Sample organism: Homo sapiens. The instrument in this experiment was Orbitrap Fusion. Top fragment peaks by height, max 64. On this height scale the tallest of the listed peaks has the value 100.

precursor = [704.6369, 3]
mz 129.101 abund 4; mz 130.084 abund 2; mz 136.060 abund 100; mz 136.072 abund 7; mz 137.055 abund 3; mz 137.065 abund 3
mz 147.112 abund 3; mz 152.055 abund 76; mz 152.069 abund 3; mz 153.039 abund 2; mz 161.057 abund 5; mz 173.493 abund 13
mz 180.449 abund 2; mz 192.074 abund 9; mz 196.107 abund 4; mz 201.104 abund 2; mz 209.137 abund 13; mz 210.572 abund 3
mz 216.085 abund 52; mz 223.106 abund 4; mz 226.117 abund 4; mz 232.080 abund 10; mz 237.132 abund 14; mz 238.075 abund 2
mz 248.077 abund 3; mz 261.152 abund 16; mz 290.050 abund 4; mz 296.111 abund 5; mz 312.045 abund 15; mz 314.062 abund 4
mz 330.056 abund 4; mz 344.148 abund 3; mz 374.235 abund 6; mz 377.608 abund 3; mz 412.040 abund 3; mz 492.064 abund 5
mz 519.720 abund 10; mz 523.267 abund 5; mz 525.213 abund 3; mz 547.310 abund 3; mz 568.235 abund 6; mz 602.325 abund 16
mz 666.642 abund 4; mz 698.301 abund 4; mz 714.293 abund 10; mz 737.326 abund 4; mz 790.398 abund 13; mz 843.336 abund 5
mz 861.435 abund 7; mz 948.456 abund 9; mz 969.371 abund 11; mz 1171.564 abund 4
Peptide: HVSTSSDEGS(+79.97)PSASTPMINK
Confidence in the match: firm
Mods: phosphorylation on S10; Formula: C82H135N24O37PS; Precursor mass error: +0.5 ppm; Source protein: Volume-regulated anion channel subunit LRRC8D (LRRC8D, Q7L1W4); Precursor neutral mass: 2110.889 Da; Order not fixed by the main ion series: H1-V2, S3-D7, G9-S10, S14-T15, P16-M17
Marked peaks:
m/z 602.325: y5
m/z 261.152: y2
m/z 237.132: b2
m/z 209.137: a2
m/z 790.398: y7
m/z 969.371: b10-H3PO4
m/z 714.293: b7
m/z 948.456: y9
m/z 861.435: y8
m/z 374.235: y3
m/z 523.267: y10^2
m/z 843.336: b8
m/z 129.101: y1-H2O
m/z 1171.564: y12-H3PO4
m/z 147.112: y1
m/z 130.084: y1-NH3